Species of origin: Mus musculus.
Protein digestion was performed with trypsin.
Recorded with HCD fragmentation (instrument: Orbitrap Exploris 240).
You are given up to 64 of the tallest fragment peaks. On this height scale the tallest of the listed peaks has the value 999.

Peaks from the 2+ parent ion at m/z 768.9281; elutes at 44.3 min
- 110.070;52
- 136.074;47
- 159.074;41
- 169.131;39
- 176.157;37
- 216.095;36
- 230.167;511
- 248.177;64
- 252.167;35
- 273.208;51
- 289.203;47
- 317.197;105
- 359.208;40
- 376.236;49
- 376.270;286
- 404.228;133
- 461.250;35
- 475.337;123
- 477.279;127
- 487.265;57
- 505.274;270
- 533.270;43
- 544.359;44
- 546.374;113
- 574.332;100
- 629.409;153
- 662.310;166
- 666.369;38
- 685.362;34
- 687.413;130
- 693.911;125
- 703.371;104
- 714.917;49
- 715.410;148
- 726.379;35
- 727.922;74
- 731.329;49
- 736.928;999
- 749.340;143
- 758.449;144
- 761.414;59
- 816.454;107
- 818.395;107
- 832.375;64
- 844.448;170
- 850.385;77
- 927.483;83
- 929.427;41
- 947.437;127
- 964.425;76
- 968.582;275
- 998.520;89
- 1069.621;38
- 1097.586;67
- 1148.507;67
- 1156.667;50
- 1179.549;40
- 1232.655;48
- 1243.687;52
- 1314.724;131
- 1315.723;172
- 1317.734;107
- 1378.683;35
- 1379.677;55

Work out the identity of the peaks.
376.270 y1 +K(tmt)
475.337 y2 +V
546.374 y3 +A
317.197 b1 +(tmt)-S
404.228 b2 +S
505.274 b3 +T
715.410 b5 +PI
844.448 b6 +E
629.409 y4-CH4SO
758.449 y5-CH4SO
968.582 y7-CH4SO
1156.667 y9-CH4SO
487.265 b3-H2O
927.483 b7-CH4SO
998.520 b8-CH4SO
1097.586 b9-CH4SO
289.203 a1
376.236 a2
477.279 a3
687.413 a5
816.454 a6
736.928 precursor-CH4SO^2
230.167 intact tag

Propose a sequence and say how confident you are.
(tmt)-SSTPIEM(ox)AVK(tmt)
Match confidence: 0.99